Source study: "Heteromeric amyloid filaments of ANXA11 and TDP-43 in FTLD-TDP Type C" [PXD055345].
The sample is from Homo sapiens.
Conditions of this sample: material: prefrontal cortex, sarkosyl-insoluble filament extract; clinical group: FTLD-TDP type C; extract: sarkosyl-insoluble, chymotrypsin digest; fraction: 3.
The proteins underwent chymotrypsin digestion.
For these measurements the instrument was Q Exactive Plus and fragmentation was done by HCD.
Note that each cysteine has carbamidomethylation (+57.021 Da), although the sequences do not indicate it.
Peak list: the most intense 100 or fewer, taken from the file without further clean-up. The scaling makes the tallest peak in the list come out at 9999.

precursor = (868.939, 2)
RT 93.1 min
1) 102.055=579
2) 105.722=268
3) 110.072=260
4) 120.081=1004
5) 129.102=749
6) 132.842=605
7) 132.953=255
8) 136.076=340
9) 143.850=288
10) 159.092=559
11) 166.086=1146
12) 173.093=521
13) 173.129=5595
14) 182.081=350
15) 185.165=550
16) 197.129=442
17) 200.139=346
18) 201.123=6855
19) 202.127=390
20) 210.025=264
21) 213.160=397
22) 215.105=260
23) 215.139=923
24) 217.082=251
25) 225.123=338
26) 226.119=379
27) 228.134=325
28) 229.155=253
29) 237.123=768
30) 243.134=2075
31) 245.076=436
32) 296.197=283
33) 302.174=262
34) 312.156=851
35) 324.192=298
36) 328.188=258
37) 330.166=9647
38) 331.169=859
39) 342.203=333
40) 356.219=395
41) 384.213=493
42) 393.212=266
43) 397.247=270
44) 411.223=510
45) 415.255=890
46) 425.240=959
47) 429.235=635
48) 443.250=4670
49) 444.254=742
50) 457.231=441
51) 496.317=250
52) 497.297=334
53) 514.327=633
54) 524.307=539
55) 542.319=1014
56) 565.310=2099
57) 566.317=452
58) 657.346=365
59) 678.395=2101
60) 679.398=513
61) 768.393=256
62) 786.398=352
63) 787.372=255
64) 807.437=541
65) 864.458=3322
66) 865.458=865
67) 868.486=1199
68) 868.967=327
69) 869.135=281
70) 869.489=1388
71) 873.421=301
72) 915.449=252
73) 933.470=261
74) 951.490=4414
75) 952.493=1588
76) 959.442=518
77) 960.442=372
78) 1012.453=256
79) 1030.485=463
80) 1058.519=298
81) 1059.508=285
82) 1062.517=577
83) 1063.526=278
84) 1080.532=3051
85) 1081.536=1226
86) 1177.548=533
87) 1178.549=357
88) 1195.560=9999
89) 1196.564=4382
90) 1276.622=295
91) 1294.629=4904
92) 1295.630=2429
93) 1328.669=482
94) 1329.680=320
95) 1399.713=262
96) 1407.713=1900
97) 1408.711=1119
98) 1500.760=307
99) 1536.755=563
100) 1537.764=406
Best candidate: SLELVDESGEIRATAF (0.99)
Modified residues: none
Molecular formula: C75H121N19O28
Explained intensity: 86%
Measured neutral mass: 1735.863 Da
Residues whose order the peaks leave open: S1-L2
Assignments: 102.055: immonium E, 120.081: immonium F, 166.086: y1+, 173.093: internal AT, 173.129: a2+, 185.165: internal LV-CO, 201.123: b2+, 202.127: b2+ 13C, 213.160: internal LV, 215.105: internal VD, 215.139: internal LE-CO, 217.082: internal ES, 225.123: internal LE-H2O, 237.123: y2+, 243.134: internal LE, 245.076: internal DE, 302.174: a3+, 312.156: b3-H2O+, 324.192: internal ELV-H2O, 328.188: internal LVD, 330.166: b3+, 331.169: b3+ 13C, 342.203: internal ELV, 356.219: internal LEL, 415.255: a4+, 425.240: b4-H2O+, 443.250: b4+, 444.254: b4+ 13C, 457.231: internal ELVD, 514.327: a5+, 524.307: b5-H2O+, 542.319: b5+, 565.310: y5+, 566.317: y5+ 13C, 657.346: b6+, 678.395: y6+, 679.398: y6+ 13C, 807.437: y7+, 864.458: y8+, 865.458: y8+ 13C, 873.421: b8+, 951.490: y9+, 952.493: y9+ 13C, 1062.517: y10-H2O+, 1063.526: y10-H2O+ 13C, 1080.532: y10+, 1081.536: y10+ 13C, 1177.548: y11-H2O+, 1178.549: y11-H2O+ 13C, 1195.560: y11+, 1196.564: y11+ 13C, 1276.622: y12-H2O+, 1294.629: y12+, 1295.630: y12+ 13C, 1328.669: b12+, 1329.680: b12+ 13C, 1399.713: b13+, 1407.713: y13+, 1408.711: y13+ 13C, 1500.760: b14+, 1536.755: y14+, 1537.764: y14+ 13C